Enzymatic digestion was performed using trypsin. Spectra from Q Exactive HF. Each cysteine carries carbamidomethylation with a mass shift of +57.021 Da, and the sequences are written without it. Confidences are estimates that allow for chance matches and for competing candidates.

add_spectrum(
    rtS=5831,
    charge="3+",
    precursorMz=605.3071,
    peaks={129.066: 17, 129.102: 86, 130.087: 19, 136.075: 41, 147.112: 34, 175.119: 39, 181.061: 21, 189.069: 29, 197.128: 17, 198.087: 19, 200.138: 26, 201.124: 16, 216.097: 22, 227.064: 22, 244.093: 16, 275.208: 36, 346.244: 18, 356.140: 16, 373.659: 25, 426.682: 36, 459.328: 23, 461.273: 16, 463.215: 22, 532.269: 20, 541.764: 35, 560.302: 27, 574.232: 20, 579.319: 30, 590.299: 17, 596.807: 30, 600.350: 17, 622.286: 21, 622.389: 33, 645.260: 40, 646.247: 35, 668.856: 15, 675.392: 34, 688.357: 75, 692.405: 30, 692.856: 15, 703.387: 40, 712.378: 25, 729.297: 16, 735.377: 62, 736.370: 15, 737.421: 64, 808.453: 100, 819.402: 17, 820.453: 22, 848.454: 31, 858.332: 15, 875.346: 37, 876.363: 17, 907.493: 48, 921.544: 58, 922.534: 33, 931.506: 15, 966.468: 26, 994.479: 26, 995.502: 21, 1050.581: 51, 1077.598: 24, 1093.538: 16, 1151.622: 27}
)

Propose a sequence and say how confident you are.
#1 QDFSNATELADYLAKK | fairly confident, 90%

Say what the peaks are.
129.102 -> y1-H2O | 130.087 -> y1-NH3 | 136.075 -> immonium Y | 147.112 -> y1 | 216.097 -> a2 | 227.064 -> b2-NH3 | 244.093 -> b2 | 275.208 -> y2 | 346.244 -> y3 | 459.328 -> y4 | 461.273 -> y8 2+ | 463.215 -> int(LADY) | 622.389 -> y5 | 645.260 -> b6-H2O | 646.247 -> b6-NH3 | 668.856 -> y12 2+ | 712.378 -> y13 2+ | 737.421 -> y6 | 808.453 -> y7 | 875.346 -> b8-H2O | 921.544 -> y8 | 1050.581 -> y9 | 1151.622 -> y10
Probably co-isolated: AHDQAVLIFMGAGDIQK (3+, m/z 605.31): 560.302 -> y5 | 688.357 -> y7 | 735.377 -> b7 | 819.402 -> y8 | 966.468 -> y9